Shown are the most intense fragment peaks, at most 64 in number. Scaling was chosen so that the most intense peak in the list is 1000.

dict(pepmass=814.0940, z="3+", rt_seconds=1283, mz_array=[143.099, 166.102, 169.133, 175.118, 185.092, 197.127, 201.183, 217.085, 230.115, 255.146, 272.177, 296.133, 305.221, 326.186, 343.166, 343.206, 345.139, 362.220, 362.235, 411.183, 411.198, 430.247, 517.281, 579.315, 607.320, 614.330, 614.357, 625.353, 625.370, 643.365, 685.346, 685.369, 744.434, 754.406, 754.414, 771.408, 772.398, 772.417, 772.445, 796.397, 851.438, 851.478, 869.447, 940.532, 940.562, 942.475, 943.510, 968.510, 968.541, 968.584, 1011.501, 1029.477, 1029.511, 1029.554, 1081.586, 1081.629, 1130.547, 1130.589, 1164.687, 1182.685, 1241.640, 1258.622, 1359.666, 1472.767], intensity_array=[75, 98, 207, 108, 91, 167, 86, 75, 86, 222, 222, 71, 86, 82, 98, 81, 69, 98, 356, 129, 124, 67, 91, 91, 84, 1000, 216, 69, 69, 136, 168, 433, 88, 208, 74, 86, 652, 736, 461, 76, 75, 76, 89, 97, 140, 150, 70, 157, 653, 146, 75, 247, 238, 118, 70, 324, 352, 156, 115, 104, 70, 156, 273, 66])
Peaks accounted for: 175.118 (y1), 272.177 (y2), 343.206 (y3), 430.247 (y4), 517.281 (y5), 614.330 (y6), 685.369 (y7), 942.475 (y9), 1029.511 (y10), 1130.547 (y11), 1258.622 (y12), 1359.666 (y13), 1472.767 (y14), 362.235 (b1), 643.365 (b4), 772.417 (b5), 968.541 (b7), 1081.629 (b8), 1182.685 (b9), 255.146 (y2-NH3), 326.186 (y3-NH3), 796.397 (y8-NH3), 1011.501 (y10-H2O), 625.353 (b4-H2O), 754.406 (b5-H2O), 851.478 (b6-H2O), 1164.687 (b9-H2O), 185.092 (internal PS), 217.085 (internal SE), 230.115 (internal TQ), 343.166 (internal APSS)
Assignment: (+304.21)-GPPSEPVLTQTSEQAPSSAPR (confidence 0.99)
Chemical formula: C97[13C]7H170N29[15N]O37
Monoisotopic mass: 2439.2548 Da
Precursor mass error: +2.2 ppm
Matched intensity: 60%
Bond coverage: 16 of 20
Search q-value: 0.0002
Protein: protein-tyrosine-phosphatase (PTPRD, A0ABI7XF39)
Location: 402-422
Protein's organism: Felis catus
Precursor neutral mass: 2439.260 Da

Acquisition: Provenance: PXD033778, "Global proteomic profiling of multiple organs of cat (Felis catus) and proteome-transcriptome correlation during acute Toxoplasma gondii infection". Material from Felis catus was analysed. The sample: time: 7 days post-infection. Protein digestion was performed with trypsin. Tandem mass spectra were obtained on TripleTOF 5600.